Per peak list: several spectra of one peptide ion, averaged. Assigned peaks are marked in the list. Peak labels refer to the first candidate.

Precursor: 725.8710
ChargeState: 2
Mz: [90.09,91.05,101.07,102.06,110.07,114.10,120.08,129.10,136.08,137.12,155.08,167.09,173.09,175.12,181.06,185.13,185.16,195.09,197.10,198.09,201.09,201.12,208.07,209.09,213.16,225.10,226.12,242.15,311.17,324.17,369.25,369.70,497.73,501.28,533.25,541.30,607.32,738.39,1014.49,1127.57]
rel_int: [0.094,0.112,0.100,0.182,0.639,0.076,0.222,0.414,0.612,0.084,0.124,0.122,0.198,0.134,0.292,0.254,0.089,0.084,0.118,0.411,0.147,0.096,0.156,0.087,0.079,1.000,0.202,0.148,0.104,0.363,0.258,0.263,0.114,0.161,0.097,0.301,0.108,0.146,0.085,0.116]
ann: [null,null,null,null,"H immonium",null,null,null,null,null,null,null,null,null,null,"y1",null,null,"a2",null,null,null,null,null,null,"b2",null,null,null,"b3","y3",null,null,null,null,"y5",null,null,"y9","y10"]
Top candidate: SHVINMLDGDALR[+10.0083]
Probability: 99%
Modifications: a heavy SILAC label on R13; Chemical formula: C54[13C]6H101N15[15N]4O20S; Monoisotopic mass: 1449.7274 Da; Bonds covered: 6 of 12; Protein: Formate-dependent phosphoribosylglycinamide formyltransferase (purT, P33221); Organism: Escherichia coli; Stretches of unproven order: S1-H2, N5-D8, G9-D10, A11-L12

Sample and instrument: The sample was sourced from Escherichia coli. Peptide fragmentation: HCD.